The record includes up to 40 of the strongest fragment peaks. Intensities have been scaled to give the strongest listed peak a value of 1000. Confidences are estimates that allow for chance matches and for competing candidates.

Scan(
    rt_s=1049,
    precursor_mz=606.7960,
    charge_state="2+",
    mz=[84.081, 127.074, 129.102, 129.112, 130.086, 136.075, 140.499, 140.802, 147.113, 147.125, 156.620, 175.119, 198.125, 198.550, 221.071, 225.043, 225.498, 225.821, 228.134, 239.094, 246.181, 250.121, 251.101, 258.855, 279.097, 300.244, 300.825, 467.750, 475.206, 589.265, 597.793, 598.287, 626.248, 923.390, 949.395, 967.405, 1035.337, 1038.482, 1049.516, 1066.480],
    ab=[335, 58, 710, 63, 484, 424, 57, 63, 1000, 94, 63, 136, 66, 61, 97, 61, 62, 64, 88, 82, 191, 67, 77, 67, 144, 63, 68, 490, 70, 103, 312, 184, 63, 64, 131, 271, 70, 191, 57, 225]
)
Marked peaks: y1 +K 147.113; y2 +V 246.181; y9²⁺ 467.750; y10 +D 1049.516; b2 +YD 279.097; b9 967.405; b10 +V 1066.480; y1-H2O 129.102; y1-NH3 130.086; b9-H2O 949.395; b9-H2O²⁺ 475.206; a2 251.101; a10 1038.482; precursor-H2O²⁺ 597.793; precursor-NH3²⁺ 598.287; Imm-K-NH3 84.081; Imm-R 129.112; Imm-Y 136.075
What it could be: {"YDSSREAGTVK": "90%"}
Calculated mass: 1211.5782 Da | Explained intensity: 77% | Backbone bonds with an ion: 4 of 10 | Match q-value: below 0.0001 | Protein match: THO complex subunit 3 (THOC3, Q96J01) | Species: Homo sapiens | Residues the ladder does not order: S3-T9

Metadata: The analysed material came from Homo sapiens. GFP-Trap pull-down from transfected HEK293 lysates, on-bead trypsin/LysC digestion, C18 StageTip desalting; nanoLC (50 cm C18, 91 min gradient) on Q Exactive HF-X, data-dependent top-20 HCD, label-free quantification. The sample: strain: HEK293; material: cell lysate; extract: GFP-Trap affinity pull-down. Digested with trypsin. Peptides were fragmented with HCD and the spectra were recorded on Q Exactive HF-X.